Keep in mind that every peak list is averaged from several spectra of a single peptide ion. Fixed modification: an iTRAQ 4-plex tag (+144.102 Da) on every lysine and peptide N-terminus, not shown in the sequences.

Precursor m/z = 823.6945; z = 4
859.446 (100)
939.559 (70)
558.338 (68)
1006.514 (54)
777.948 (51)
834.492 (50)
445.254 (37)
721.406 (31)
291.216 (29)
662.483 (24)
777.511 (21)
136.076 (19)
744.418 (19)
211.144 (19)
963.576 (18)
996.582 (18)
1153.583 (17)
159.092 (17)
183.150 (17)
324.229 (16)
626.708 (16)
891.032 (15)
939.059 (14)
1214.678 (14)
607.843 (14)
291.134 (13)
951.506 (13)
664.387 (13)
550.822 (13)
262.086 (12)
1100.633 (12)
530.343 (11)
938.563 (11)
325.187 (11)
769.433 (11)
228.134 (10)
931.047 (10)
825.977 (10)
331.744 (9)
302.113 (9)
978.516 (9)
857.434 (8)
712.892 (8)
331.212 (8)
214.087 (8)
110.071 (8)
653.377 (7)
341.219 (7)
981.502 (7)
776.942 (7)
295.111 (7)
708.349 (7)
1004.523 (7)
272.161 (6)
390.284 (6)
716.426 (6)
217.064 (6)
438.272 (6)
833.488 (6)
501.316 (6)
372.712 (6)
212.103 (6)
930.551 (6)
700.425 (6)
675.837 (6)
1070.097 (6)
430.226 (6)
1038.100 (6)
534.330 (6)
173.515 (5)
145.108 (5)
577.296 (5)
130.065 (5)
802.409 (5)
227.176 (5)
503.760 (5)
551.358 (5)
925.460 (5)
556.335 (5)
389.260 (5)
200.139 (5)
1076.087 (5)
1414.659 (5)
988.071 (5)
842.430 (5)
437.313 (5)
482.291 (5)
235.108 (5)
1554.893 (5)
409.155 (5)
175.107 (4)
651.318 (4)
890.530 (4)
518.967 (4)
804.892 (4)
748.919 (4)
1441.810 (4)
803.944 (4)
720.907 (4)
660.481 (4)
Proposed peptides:
1) SVNLWDFFM[Oxidation]NPLLLNINHADDKVK (prob. 99%)
Calculated mass: 3290.7487 Da | Explained intensity: 80% | Backbone bonds with an ion: 21 of 23
Fragment annotation: 110.071 = immonium H, 145.108 = tag ion, 159.092 = immonium W, 183.150 = int(PL-CO), 200.139 = int(NL-CO), 211.144 = int(PL), 212.103 = int(NP), 227.176 = int(LL), 228.134 = int(NL), 262.086 = int(M[Oxidation]N), 291.216 = y1, 295.111 = int(FM[Oxidation]), 302.113 = int(WD), 324.229 = int(PLL), 325.187 = int(NPL), 331.212 = b2, 331.744 = y3++, 341.219 = int(LLN), 389.260 = y4++, 390.284 = y2, 409.155 = int(FM[Oxidation]N), 437.313 = int(PLLL), 438.272 = int(NPLL), 445.254 = b3, 482.291 = y6++, 518.967 = y11+++, 530.343 = a4, 550.822 = y7++, 551.358 = int(PLLLN), 558.338 = b4, 607.843 = y8++, 626.708 = y14+++, 662.483 = y3, 664.387 = y9++, 712.892 = y10-NH3++, 716.426 = a5, 721.406 = y10++, 744.418 = b5, 769.433 = y11-NH3++, 777.511 = y4, 777.948 = y11++, 825.977 = y12-NH3++, 834.492 = y12++, 859.446 = b6, 891.032 = y13++, 930.551 = y14-H2O++, 931.047 = y14-NH3++, 939.559 = y14++, 963.576 = y6, 978.516 = a7, 988.071 = y15-NH3++, 996.582 = y15++, 1006.514 = b7, 1038.100 = y16-CH4SO++, 1070.097 = y16++, 1100.633 = y7, 1153.583 = b8, 1214.678 = y8, 1414.659 = b10, 1441.810 = y10, 1554.893 = y11

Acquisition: Sample organism: Plasmodium falciparum. The method of fragmentation was HCD.